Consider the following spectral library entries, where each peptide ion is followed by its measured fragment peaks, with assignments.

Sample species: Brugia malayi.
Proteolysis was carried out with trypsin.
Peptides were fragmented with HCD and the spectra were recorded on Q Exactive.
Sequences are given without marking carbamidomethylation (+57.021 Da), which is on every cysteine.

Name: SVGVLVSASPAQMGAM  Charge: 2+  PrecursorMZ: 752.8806
(101.071 5625) imm. Q
(104.053 4617) imm. M
(110.071 3276)
(115.087 771)
(120.081 3523)
(127.086 988)
(129.066 2025) int. GA
(129.102 4883) int. VG-CO
(130.086 830)
(133.032 2416)
(133.061 840)
(136.075 2822)
(141.066 834)
(141.102 2305)
(147.112 1158)
(150.058 10000) y1
(155.081 1213)
(157.097 2129) int. VG
(159.091 942)
(159.113 7686) a2
(167.081 1044) int. SP-H2O
(169.097 3486) b2-H2O
(169.133 730)
(173.128 829)
(175.119 1114)
(183.113 840)
(183.149 1440)
(185.092 1211) int. SP
(185.165 2698) int. VL-CO
(186.124 2361)
(187.107 5625) b2
(189.069 2532) int. MG
(199.072 715)
(200.103 1343) int. AQ
(201.123 1525)
(209.092 1169)
(211.107 964)
(211.143 1844)
(213.159 1996) int. VL
(221.095 2778) y2
(225.159 798)
(226.118 2234) b3-H2O
(227.175 968)
(229.118 1002)
(238.118 1500) int. ASP-H2O
(240.134 1063) int. VSA-H2O
(243.079 1105)
(244.129 8086) b3
(256.128 1865) int. ASP
(256.165 993) int. VGV
(258.144 748) int. VSA
(260.105 3225) y3-H2O
(270.181 3015) int. GVL
(273.155 935)
(278.116 1279) y3
(280.165 1228)
(282.181 1215)
(297.155 8721) int. PAQ
(297.191 1060)
(298.175 1340)
(300.100 1263)
(315.202 3918) a4
(317.126 798) int. QMG
(325.186 4648) b4-H2O
(339.202 1460)
(343.196 3669) b4
(349.151 823)
(357.212 1035)
(369.249 1083) int. VGVL
(384.187 2827) int. SPAQ
(388.164 765) int. AQMG
(409.156 1458) y4
(410.275 833)
(414.198 747)
(421.243 1049)
(428.195 1200) int. PAQM
(428.286 954) a5
(438.270 5464) b5-H2O
(456.280 3633) b5
(483.255 1170)
(510.328 729)
(537.339 2340) b6-H2O
(542.255 1068)
(555.350 2676) b6
(556.253 1053) int. PAQMGA
(570.287 836)
(596.338 834)
(624.370 748) b7-H2O
(642.831 782)
(643.283 873)
(673.295 708)
(705.302 3198) y7
(713.415 843) b8
(730.319 1613)
(782.435 986) b9-H2O
(792.337 2014) y8
(800.448 1508) b9
(801.351 1020)
(950.403 2211) y10
(1096.598 893) b12
Est. probability: 0.99